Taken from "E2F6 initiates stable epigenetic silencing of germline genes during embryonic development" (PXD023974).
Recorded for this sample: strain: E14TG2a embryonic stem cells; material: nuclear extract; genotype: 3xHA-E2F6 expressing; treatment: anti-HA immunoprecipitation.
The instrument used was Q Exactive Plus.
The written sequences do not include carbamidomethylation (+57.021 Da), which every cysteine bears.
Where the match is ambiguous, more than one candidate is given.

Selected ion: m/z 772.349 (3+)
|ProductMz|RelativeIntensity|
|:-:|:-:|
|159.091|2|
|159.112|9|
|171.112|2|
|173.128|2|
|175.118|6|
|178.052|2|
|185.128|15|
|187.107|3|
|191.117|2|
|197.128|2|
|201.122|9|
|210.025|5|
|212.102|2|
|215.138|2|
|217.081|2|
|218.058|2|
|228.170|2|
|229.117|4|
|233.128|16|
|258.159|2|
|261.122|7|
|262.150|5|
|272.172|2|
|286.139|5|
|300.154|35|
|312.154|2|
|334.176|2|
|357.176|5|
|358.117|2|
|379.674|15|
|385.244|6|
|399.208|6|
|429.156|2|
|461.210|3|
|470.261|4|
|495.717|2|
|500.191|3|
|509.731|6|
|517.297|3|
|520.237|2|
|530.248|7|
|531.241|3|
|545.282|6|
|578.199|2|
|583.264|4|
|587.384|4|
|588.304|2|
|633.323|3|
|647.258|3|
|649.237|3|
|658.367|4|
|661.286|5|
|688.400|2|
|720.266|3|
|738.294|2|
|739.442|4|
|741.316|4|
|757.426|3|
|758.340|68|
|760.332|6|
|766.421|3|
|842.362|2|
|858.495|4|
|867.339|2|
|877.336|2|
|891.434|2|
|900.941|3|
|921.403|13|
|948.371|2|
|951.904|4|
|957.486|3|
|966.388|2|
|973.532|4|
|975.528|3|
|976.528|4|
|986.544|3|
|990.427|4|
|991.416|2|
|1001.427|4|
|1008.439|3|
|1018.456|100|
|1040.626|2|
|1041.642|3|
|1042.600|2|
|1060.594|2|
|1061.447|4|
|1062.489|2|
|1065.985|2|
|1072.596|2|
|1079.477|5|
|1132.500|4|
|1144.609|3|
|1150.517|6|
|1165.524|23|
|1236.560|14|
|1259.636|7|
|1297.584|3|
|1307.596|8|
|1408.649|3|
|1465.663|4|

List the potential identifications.
LADLGYGCGTAAFPYPMMHSR
Estimated probability: 99%
Could also be: none

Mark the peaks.
175.118 is y1, 262.150 is y2, 399.208 is y3, 530.248 is y4, 661.286 is y5, 758.340 is y6, 379.674 is y6++, 921.403 is y7, 1018.456 is y8, 509.731 is y8++, 1165.524 is y9, 583.264 is y9++, 1236.560 is y10, 1307.596 is y11, 1408.649 is y12, 1465.663 is y13, 951.904 is y17++, 185.128 is b2, 300.154 is b3, 470.261 is b5, 633.323 is b6, 1008.439 is b10, 1079.477 is b11, 1150.517 is b12, 1297.584 is b13, 741.316 is y6-NH3, 1001.427 is y8-NH3, 990.427 is b10-H2O, 1132.500 is b12-H2O, 171.112 is internal LG, 201.122 is internal DL-CO, 218.058 is internal GC, 229.117 is internal DL, 233.128 is internal PY-CO, 261.122 is internal PY, 286.139 is internal DLG, 334.176 is internal LGY, 357.176 is internal ADLG, 991.416 is b10-H2O isotope